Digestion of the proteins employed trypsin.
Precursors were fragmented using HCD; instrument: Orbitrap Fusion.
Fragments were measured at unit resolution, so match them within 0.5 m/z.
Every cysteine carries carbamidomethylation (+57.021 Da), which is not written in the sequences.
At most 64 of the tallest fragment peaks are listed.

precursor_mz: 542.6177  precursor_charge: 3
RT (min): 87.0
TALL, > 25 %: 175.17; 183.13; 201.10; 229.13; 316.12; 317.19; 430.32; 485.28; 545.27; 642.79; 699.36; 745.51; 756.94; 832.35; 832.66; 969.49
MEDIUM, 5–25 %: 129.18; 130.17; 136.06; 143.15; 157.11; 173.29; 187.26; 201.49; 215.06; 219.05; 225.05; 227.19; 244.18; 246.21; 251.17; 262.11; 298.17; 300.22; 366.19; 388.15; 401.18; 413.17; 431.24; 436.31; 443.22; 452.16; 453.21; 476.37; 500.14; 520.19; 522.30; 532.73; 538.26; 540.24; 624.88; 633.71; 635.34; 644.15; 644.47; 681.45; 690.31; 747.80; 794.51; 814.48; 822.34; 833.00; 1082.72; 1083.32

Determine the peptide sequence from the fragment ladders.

The precursor, m/z 542.6177 with charge state 3+, has neutral mass 1624.831 Da.

y series, read from the C-terminus, beginning at water plus a proton (19.018):
y1 175.17: +156.15 = R
y2 246.21: +71.04 = A
y3 317.19: +70.98 = A
y4 430.32: +113.13 = L/I
y5 545.27: +114.95 = D
y6 644.47: +99.20 = V
y7 745.51: +101.04 = T
y8 832.35: +86.84 = S
y9 969.49: +137.14 = H
y10 1082.72: +113.23 = L/I
The last y ion falls 543.12 short of MH+, which corresponds to a gap of unknown composition

b-ion series, N-terminus onward, starting at 1.007 (a proton):
b2 229.13: +228.12 = a gap consistent with D + L/I, or E + V, or M + P, or N + N
b? 794.51: +565.38 = a gap of unknown composition

b 229.13 plus y 1082.72 differs from the neutral mass plus two protons by 315.00 = a gap consistent with E + W

What the steps support is [gap 228.12][gap 315.00]LHSTVDLAAR; they leave the rest open. Mass does not tell L from I, so L stands for either.

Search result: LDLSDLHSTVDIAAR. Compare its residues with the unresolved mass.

228.12 = LD (calculated 228.111)
315.00 = LSD (calculated 315.143)
Peptide mass: 1624.842 Da (calculated).

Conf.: 0.99
Fragment matches: y1-H2O at 157.11 | y1 at 175.17 | a2 at 201.10 | b2 at 229.13 | y2 at 246.21 | y3-NH3 at 300.22 | y3 at 317.19 | y4 at 430.32 | y4 M+1 at 431.24 | y9 2+ at 485.28 | y5 at 545.27 | y12 2+ at 642.79 | y6 at 644.47 | y13 2+ at 699.36 | y7 at 745.51 | y14 2+ at 756.94 | b7 at 794.51 | y8-H2O at 814.48 | y8 at 832.35 | y9 at 969.49 | y10 at 1082.72